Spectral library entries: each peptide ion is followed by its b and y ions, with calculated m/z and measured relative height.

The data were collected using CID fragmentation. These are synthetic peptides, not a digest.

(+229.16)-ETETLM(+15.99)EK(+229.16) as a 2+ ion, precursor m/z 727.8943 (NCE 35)
359.213 [57] b_1+
376.276 [88] y_1+
433.746 [3] y_5++
460.260 [25] b_2+
498.268 [3] y_6++
505.318 [42] y_2+
548.792 [2] y_7++
589.303 [100] b_3+
652.354 [26] y_3+
690.351 [40] b_4+
765.438 [14] y_4+
803.435 [86] b_5+
866.485 [37] y_5+
950.470 [18] b_6+
995.528 [15] y_6+
1079.513 [36] b_7+
1096.576 [41] y_7+

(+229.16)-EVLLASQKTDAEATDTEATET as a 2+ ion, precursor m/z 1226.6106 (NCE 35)
359.213 [5] b_1+
458.281 [10] b_2+
571.365 [15] b_3+
651.283 [4] y_6+
684.449 [17] b_4+
755.486 [14] b_5+
757.917 [3] b_12++
842.518 [5] b_6+
843.959 [16] b_14++
901.473 [100] b_15++
938.395 [3] y_9+
951.997 [27] b_16++
970.577 [6] b_7+
997.974 [1] y_19++
1016.518 [72] b_17++
1047.508 [4] y_20++
1052.036 [73] b_18++
1098.672 [2] b_8+
1102.560 [36] b_19++
1138.475 [1] y_11+
1167.082 [87] b_20++
1199.720 [10] b_9+
1610.703 [6] y_15+
1686.911 [6] b_14+
1697.735 [7] y_16+
1768.772 [6] y_17+
1801.938 [5] b_15+
1881.856 [3] y_18+
1994.940 [2] y_19+

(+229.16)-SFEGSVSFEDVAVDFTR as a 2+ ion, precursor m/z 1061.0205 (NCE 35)
317.202 [4] b_1+
423.235 [41] y_3+
464.271 [10] b_2+
526.256 [1] y_9++
538.262 [8] y_4+
593.313 [31] b_3+
637.330 [6] y_5+
650.335 [13] b_4+
692.841 [1] y_12++
708.367 [14] y_6+
736.357 [3] y_13++
737.367 [32] b_5+
807.436 [100] y_7+
829.389 [1] y_15++
836.435 [34] b_6+
902.923 [2] y_16++
922.463 [26] y_8+
923.467 [27] b_7+
1051.505 [5] y_9+
1070.536 [5] b_8+
1198.574 [16] y_10+
1199.578 [27] b_9+
1285.606 [45] y_11+
1314.605 [90] b_10+
1384.674 [13] y_12+
1413.674 [17] b_11+
1471.706 [8] y_13+
1484.711 [14] b_12+
1528.728 [33] y_14+
1583.779 [11] b_13+
1657.770 [8] y_15+
1698.806 [30] b_14+
1804.839 [8] y_16+
1845.874 [2] b_15+
1946.922 [6] b_16+